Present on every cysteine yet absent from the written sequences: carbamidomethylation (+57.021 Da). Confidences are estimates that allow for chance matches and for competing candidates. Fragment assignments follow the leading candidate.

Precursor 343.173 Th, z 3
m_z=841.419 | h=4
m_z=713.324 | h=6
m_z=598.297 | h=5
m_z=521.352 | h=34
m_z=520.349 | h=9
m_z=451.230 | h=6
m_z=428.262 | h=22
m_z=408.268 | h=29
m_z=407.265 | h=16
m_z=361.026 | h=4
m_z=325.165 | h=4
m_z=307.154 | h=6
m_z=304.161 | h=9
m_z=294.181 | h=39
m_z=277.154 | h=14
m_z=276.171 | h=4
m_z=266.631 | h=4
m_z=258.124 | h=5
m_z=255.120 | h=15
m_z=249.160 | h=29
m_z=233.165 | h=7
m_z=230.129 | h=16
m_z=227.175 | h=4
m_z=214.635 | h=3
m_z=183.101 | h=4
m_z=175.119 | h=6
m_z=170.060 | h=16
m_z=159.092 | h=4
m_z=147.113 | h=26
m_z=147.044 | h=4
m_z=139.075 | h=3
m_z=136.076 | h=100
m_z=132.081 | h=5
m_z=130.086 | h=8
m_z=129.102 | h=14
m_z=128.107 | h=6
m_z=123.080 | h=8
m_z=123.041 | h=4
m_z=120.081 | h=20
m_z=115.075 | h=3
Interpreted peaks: 120.081 (F immonium) | 159.092 (W immonium) | 175.119 (y1) | 304.161 (y2) | 451.230 (y3) | 598.297 (y4) | 713.324 (y5) | 841.419 (y6)
Rank 1: WKDFFER - 0.90
Chemical formula: C50H66N12O12 | Calculated monoisotopic mass: 1026.4923 Da | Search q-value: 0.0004 | Precursor neutral mass: 1026.497 Da

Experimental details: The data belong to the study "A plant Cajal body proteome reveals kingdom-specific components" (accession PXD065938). The sample derives from Nicotiana benthamiana. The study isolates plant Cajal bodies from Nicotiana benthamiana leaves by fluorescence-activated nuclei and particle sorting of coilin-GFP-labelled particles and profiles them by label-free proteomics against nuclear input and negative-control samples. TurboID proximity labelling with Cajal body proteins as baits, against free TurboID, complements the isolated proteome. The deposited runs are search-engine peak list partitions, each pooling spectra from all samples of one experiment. Sample conditions: material: leaf nuclear fractions and isolated Cajal bodies; extract: fluorescence-activated sorted nuclei and particles, crosslink reversed; method: label-free, Orbitrap Exploris 480, top20 HCD; pooled peak list. Proteins were proteolysed with trypsin. Fragments with a clear isotope pattern were recalculated as singly charged ions.